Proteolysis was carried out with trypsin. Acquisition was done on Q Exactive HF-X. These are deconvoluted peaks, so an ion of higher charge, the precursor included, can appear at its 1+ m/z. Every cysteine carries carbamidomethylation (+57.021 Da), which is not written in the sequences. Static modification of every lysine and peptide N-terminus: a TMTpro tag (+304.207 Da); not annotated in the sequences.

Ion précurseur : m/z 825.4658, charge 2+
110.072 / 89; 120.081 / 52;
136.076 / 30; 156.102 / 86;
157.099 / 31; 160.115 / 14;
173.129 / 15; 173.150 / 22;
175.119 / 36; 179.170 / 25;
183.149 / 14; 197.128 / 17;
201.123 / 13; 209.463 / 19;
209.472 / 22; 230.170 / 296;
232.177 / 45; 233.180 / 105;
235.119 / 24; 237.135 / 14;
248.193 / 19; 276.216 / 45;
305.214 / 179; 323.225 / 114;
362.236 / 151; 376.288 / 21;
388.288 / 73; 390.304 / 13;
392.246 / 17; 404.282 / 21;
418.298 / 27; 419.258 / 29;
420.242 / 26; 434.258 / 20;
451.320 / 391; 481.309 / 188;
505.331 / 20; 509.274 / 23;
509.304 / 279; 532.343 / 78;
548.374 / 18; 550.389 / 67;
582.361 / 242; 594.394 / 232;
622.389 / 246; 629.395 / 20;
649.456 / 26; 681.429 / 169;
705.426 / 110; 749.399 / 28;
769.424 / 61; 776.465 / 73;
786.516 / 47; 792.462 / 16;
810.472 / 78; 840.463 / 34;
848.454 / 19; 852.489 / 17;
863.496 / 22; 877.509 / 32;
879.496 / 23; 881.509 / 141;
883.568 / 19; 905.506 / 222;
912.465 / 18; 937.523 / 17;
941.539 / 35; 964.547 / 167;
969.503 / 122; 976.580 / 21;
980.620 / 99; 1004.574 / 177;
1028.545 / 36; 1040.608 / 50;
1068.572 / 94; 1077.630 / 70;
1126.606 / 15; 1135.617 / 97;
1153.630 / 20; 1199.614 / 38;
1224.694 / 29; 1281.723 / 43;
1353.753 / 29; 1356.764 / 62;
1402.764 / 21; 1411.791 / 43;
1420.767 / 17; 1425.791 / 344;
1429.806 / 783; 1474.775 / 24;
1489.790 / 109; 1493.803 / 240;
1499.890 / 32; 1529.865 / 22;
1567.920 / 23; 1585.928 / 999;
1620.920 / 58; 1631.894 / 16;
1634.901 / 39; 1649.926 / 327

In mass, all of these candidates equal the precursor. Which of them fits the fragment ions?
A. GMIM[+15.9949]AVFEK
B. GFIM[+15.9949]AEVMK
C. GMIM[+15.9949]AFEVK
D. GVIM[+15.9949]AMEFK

Answer: B, GFIM[+15.9949]AEVMK.

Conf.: 0.99
Identified fragments:
y1: 451.320
precursor: 1649.926
b2: 509.304
b3: 622.389
y2: 582.361
a3: 594.394
b6-CH4SO: 905.506
a2: 481.309
whole tag: 305.214
b7-CH4SO: 1004.574
y3: 681.429
y6-CH4SO: 964.547
b1: 362.236
y5: 881.509
b6: 969.503
b4-CH4SO: 705.426
b8-CH4SO: 1135.617
b7: 1068.572
y4: 810.472
b5-CH4SO: 776.465
y7-CH4SO: 1077.630
b4: 769.424
immonium F: 120.081
b8: 1199.614
y6: 1028.545
b5: 840.463
y8-CH4SO: 1224.694
y5-H2O: 863.496
y4-H2O: 792.462